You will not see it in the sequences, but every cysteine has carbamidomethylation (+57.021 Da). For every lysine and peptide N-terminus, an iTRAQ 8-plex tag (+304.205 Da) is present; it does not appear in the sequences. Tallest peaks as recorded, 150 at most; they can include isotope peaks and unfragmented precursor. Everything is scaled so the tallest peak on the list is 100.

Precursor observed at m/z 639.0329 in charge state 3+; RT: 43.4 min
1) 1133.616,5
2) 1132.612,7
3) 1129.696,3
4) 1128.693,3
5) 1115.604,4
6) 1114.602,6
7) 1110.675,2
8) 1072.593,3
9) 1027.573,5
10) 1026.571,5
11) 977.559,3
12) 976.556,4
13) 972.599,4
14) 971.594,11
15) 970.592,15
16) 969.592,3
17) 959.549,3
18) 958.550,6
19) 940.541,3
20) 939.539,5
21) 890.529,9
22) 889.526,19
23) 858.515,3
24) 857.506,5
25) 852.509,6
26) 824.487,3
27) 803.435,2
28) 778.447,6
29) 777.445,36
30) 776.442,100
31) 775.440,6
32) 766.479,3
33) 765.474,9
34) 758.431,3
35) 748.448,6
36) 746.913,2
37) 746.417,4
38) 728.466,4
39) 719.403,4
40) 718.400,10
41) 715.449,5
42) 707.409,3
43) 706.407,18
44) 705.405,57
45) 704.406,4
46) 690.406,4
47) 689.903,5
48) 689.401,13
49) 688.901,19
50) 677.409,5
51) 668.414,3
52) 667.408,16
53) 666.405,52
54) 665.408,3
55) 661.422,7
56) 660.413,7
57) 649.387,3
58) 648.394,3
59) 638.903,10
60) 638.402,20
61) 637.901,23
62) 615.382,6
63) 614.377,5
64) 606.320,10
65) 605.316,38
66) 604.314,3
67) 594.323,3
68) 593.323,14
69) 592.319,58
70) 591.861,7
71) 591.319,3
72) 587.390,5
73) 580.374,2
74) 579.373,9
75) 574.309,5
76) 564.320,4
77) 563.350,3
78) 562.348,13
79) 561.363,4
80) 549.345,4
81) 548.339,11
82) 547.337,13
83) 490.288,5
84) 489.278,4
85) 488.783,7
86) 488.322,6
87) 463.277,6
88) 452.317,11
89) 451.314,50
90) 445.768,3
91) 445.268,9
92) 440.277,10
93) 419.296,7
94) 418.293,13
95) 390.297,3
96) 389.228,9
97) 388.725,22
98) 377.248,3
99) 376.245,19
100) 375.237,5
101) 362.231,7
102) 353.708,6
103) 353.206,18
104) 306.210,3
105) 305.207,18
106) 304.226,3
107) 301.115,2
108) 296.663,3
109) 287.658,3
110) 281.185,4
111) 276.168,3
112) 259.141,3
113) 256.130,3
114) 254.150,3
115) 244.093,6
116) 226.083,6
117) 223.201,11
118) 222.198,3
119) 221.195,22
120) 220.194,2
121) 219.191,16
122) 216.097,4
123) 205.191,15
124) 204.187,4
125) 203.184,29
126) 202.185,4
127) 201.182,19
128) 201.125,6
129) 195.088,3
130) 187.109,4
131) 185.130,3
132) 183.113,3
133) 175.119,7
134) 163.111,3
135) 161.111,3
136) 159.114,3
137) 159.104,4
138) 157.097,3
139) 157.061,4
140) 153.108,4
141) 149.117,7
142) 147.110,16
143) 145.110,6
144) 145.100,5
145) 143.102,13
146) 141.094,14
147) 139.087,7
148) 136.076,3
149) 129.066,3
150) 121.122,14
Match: ASELALSSSVSQK (prob. 99%)
Mods: only the fixed ones; Formula: C68[13C]14H143N21[15N]2O28; Calculated monoisotopic mass: 1914.0883 Da; Precursor mass error: -6.0 ppm; Bonds covered: 12 of 12; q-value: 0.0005
Fragment annotation:
776.44 b5
592.32 b3
705.41 b4
666.41 y3
451.31 y1
777.45 b5 isotope
889.53 b6
376.25 b1
706.41 b4 isotope
667.41 y3 isotope
121.12 reporter ion
593.32 b3 isotope
562.35 y2-NH3
452.32 y1 isotope
718.40 y11-NH3(2+)
579.37 y2
445.27 b2-H2O
765.47 y4
890.53 b6 isotope
1132.61 b9-H2O
778.45 b5 2nd isotope
463.28 b2
852.51 y5
958.55 b7-H2O
748.45 y4-NH3
1026.57 y7
939.54 y6
1133.62 b9-H2O isotope
1027.57 y7 isotope
677.41 a4
574.31 b3-H2O
976.56 b7
561.36 y2-H2O
216.10 int. SQ
187.11 int. SV
564.32 a3
707.41 b4 2nd isotope
766.48 y4 isotope
563.35 y2-NH3 isotope
648.39 y3-H2O
668.41 y3 2nd isotope
594.32 b3 2nd isotope
940.54 y6 isotope
959.55 b7-H2O isotope
758.43 b5-H2O
649.39 y3-NH3
977.56 b7 isotope
377.25 b1 isotope
580.37 y2 isotope

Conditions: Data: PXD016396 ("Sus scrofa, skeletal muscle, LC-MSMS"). This one is from Sus scrofa domesticus. The sample: run type: fraction series; strain: Duroc x Landrace x Large White crossbred; material: longissimus dorsi skeletal muscle; multiplexed diets: control (1.31% lysine), lysine deficiency (0.83% lysine), lysine rescue, pooled reference; fraction: 14. Protein cleavage by trypsin. Precursors were fragmented using HCD; instrument: Orbitrap Fusion.